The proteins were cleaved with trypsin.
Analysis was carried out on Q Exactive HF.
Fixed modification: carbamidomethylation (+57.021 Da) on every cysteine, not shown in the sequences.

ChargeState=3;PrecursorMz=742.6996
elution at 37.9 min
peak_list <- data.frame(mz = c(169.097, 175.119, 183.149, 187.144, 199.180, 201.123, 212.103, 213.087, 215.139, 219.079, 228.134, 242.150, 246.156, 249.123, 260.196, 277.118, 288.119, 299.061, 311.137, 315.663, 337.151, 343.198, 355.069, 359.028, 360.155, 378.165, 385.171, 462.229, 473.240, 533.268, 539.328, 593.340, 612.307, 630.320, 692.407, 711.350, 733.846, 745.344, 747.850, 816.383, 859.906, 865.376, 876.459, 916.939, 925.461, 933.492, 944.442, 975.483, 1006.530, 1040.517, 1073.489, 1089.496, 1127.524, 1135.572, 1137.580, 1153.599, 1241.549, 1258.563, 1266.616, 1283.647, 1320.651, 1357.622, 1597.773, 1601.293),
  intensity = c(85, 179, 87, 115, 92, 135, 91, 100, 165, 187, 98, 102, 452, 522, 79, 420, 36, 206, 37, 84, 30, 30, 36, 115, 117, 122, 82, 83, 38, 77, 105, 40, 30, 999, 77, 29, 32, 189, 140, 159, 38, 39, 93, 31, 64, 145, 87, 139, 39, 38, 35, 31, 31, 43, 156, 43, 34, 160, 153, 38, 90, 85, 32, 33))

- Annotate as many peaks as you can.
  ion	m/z
y6	630.32
a2	249.12
y2	246.16
b2	277.12
y7	745.34
y1	175.12
internal TL	215.14
y12	1258.56
y8	816.38
y14(2+)	747.85
y18(2+)	975.48
b3	378.17
b3-H2O	360.16
internal TL-CO	187.14
internal LQ	242.15
internal DP	213.09
y9	944.44
internal PA	169.10
y13	1357.62
y6(2+)	315.66
y4	462.23
internal DPAT	385.17
y5	533.27
b10	1153.60
b4-H2O	473.24
y16-NH3(2+)	859.91
internal ATD	288.12
y10	1073.49
internal TLQ	343.20
y6-H2O	612.31

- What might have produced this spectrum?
  FETLQLHVGQEQADPATDAR (prob. 99%)

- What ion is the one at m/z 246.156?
  That's y2 at m/z 246.156, in other words the last 2 residues (AR), charge 1+.

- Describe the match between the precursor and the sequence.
  The m/z should be 742.6977 in theory, so the error is +2.6 ppm.

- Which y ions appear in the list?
  y1, y2, y4, y5, y6, y7, y8, y9, y10, y12, y13, y14 and y18.